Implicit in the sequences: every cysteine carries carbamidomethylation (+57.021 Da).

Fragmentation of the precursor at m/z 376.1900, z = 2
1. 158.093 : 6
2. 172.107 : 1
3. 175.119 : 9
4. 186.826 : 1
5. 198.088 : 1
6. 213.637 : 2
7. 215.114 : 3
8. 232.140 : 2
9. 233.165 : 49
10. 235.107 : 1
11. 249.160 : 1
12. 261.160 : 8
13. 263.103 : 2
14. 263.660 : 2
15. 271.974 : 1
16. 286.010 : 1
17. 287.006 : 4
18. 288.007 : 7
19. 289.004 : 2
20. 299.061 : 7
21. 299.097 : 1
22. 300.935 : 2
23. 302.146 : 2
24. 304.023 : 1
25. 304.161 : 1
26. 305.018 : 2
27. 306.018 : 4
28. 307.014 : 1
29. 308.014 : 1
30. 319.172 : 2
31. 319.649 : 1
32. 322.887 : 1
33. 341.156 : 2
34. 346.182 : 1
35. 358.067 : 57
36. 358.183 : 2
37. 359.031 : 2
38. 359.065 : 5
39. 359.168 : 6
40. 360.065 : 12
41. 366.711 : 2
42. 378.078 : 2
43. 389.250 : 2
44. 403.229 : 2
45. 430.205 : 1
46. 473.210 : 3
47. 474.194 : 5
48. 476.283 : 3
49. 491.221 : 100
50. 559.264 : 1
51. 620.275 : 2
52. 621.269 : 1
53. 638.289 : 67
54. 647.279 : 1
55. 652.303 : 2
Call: IFDGSGR
Probability: 0.95
Mods: none; Elemental formula: C32H50N10O11; Error: -0.8 ppm; Backbone bonds with an ion: 5 of 6; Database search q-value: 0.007; Precursor neutral mass: 750.365 Da
Identified fragments: y1-NH3+ at 158.093, y1+ at 175.119, y2-NH3+ at 215.114, y2+ at 232.140, a2+ at 233.165, FD-CO internal at 235.107, b2+ at 261.160, FD internal at 263.103, y3-NH3+ at 302.146, y3+ at 319.172, y6++ at 319.649, y4-H2O+ at 358.183, y4-NH3+ at 359.168, y5-H2O+ at 473.210, y5-NH3+ at 474.194, y5+ at 491.221, y6-H2O+ at 620.275, y6-NH3+ at 621.269, y6+ at 638.289

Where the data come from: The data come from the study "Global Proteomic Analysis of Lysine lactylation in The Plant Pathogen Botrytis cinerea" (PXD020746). The sample: organism: Botrytis cinerea; strain: B05.10; material: mycelium; genotype: wild type; medium: YEPD; extract: anti-lactyllysine enriched tryptic peptides. Proteins were digested with trypsin. For these measurements the instrument was Q Exactive HF and fragmentation was done by HCD.